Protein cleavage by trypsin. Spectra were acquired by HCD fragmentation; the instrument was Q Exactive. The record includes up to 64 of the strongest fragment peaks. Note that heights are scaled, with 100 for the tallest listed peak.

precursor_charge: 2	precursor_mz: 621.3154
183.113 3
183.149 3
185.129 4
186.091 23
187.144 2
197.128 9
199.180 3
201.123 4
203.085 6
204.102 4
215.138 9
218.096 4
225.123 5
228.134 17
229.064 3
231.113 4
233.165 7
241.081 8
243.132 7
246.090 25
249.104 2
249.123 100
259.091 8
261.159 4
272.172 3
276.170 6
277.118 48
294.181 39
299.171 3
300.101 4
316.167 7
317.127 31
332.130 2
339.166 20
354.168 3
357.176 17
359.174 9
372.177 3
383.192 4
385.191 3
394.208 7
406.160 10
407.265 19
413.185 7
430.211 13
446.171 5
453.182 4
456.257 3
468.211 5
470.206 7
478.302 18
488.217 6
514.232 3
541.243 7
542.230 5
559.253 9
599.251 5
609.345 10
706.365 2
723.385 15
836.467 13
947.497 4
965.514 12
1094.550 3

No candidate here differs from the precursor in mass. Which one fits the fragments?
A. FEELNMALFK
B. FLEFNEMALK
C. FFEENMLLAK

Choose A, FEELNMALFK.

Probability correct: 99%
Peak annotations: internal-AL = 185.129 | internal-MA = 203.085 | internal-EL-CO = 215.138 | internal-NM-CO = 218.096 | internal-EL-H2O = 225.123 | internal-LN = 228.134 | internal-LF-CO = 233.165 | internal-EE-H2O = 241.081 | internal-EL = 243.132 | internal-NM = 246.090 | a2 = 249.123 | internal-EE = 259.091 | internal-LF = 261.159 | y2-H2O = 276.170 | b2 = 277.118 | y2 = 294.181 | internal-MAL = 316.167 | internal-NMA = 317.127 | internal-ELN-H2O = 339.166 | internal-EEL-H2O = 354.168 | internal-ELN = 357.176 | internal-LNM = 359.174 | internal-EEL = 372.177 | b3 = 406.160 | y3 = 407.265 | internal-LNMA = 430.211 | y4 = 478.302 | internal-ELNM = 488.217 | y5 = 609.345 | y6-NH3 = 706.365 | y6 = 723.385 | y7 = 836.467 | y8-H2O = 947.497 | y8 = 965.514 | y9 = 1094.550